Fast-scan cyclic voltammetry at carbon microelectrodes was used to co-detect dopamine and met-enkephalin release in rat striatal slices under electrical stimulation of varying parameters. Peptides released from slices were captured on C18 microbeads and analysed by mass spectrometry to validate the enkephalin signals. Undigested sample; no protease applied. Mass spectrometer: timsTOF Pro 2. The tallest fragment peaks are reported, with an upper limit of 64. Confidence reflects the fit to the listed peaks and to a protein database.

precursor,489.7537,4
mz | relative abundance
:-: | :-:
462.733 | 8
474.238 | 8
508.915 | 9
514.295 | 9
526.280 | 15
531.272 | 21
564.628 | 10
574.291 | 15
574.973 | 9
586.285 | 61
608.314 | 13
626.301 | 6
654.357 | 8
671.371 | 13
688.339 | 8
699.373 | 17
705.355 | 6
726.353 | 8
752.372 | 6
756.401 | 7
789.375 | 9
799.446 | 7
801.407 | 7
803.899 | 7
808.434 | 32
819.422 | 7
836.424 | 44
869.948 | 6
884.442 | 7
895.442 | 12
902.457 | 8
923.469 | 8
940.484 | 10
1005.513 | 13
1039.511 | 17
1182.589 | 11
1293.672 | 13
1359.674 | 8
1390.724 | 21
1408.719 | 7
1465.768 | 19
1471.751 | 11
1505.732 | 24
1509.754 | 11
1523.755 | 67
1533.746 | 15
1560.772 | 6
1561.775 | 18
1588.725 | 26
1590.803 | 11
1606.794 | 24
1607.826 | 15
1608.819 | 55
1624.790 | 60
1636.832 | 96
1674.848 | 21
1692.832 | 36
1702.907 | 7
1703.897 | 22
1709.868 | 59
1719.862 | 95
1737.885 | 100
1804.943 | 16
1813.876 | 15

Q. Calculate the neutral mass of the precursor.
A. That works out to 1954.986 Da: (m/z − 1.00728) × 4.

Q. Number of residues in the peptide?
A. Residue count: 17.

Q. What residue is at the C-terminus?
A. S, that is, serine.

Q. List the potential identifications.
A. {"GEKRDLHSKNKDDLTLS": "99%"}

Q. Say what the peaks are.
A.
* 526.280 = b9^2
* 574.291 = b10-18^2
* 586.285 = b5
* 671.371 = a6
* 699.373 = b6
* 808.434 = a7
* 819.422 = b7-17
* 836.424 = b7
* 923.469 = b8
* 1293.672 = b11
* 1390.724 = b12-18
* 1408.719 = b12
* 1505.732 = b13-18
* 1523.755 = b13
* 1608.819 = a14
* 1624.790 = y14-17
* 1636.832 = b14
* 1709.868 = a15
* 1719.862 = b15-18
* 1737.885 = b15

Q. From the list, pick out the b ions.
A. b5, b6, b7, b8, b9, b11, b12, b13, b14 and b15.